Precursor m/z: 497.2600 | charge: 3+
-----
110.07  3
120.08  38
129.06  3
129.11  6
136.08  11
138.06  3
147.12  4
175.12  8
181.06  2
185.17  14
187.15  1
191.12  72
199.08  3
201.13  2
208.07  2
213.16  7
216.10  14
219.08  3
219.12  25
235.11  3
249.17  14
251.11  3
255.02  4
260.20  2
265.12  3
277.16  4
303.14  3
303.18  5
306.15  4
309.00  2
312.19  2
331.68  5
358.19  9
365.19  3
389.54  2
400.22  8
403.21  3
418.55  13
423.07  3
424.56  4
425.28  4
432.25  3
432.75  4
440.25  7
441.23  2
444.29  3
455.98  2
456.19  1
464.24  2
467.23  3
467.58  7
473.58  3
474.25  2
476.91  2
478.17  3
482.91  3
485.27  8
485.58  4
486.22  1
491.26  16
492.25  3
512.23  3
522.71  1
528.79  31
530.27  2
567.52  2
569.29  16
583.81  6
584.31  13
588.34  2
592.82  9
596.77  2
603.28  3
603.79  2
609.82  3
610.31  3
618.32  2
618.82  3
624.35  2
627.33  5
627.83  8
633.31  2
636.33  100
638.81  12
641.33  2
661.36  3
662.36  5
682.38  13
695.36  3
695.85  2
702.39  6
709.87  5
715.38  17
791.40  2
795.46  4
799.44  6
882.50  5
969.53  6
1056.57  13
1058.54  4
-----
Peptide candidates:
  AFSQSSSLRKHEI: 99%
PTMs: none
Molecular formula: C64H104N20O21
Mass error: -6.9 ppm
Share of listed intensity explained: 32%
Bond coverage: 6 of 12
Protein: Zinc finger protein 729 (ZNF729, A6NN14)
Precursor neutral mass: 1488.758 Da
Peak identities:
  882.50 y7+
  969.53 y8+
  485.27 y8++
  1056.57 y9+
  528.79 y9++
  592.82 y10++
  636.33 y11++
  424.56 y11+++
  709.87 y12++
  473.58 y12+++
  432.75 y7-H2O++
  583.81 y10-H2O++
  584.31 y10-NH3++
  627.33 y11-H2O++
  627.83 y11-NH3++
  491.26 p-H2O+++

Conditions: The origin of the sample is Homo sapiens. For these spectra the fragmentation method was HCD.